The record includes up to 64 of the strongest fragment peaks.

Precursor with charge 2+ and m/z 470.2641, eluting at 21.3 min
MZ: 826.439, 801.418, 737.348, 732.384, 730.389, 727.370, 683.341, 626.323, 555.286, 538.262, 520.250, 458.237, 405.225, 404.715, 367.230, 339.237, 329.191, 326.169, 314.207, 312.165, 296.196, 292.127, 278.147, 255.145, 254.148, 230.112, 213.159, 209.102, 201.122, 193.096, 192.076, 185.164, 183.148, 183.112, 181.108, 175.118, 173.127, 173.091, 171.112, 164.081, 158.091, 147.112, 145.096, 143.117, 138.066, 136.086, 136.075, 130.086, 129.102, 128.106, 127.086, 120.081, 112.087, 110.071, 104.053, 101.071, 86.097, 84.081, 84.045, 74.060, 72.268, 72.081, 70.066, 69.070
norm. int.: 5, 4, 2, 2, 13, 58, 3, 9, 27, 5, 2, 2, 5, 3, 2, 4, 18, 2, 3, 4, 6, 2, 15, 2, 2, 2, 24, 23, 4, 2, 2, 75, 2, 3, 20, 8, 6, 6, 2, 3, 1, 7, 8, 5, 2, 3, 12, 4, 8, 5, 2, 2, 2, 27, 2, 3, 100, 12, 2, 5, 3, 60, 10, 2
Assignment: IVTAPEGPR [very high]
Chemical formula: C41H70N12O13; Intensity explained: 71%; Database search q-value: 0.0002; Protein match: D-alanine aminotransferase (dat, A0A0K2GIU1); Location: 202-210; Protein's organism: Nitrospira moscoviensis; Observed mass: 938.514 Da; Stretches of unproven order: G7-P8
Peak labels: 175.118 is y1; 329.191 is y3; 458.237 is y4; 555.286 is y5; 278.147 is y5^2; 626.323 is y6; 727.370 is y7; 826.439 is y8; 213.159 is b2; 314.207 is b3; 158.091 is y1-NH3; 255.145 is y2-NH3; 312.165 is y3-NH3; 538.262 is y5-NH3; 404.715 is y8-H2O^2; 296.196 is b3-H2O; 367.230 is b4-H2O; 185.164 is a2; 145.096 is internal TA-CO; 173.091 is internal TA; 173.127 is internal VT-CO; 183.112 is internal VT-H2O; 201.122 is internal VT; 70.066 is immonium P; 72.081 is immonium V; 74.060 is immonium T; 84.045 is immonium E-H2O; 86.097 is immonium L/I; 112.087 is immonium R-NH3

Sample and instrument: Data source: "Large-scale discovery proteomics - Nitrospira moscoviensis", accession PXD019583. This one is from Nitrospira moscoviensis. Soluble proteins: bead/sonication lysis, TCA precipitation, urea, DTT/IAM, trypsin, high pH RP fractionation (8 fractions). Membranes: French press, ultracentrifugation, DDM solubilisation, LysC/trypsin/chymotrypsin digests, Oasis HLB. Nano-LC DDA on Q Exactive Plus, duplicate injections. Sample conditions: run type: fraction series; strain: M-1; genome: NZ_CP011801.1; material: cells; medium: NOB mineral salts medium with nitrite; setting: membrane bioreactor, steady state; extract: soluble protein fraction, high pH reversed-phase fractionated; fraction: high pH fraction 3. The sample was digested using trypsin.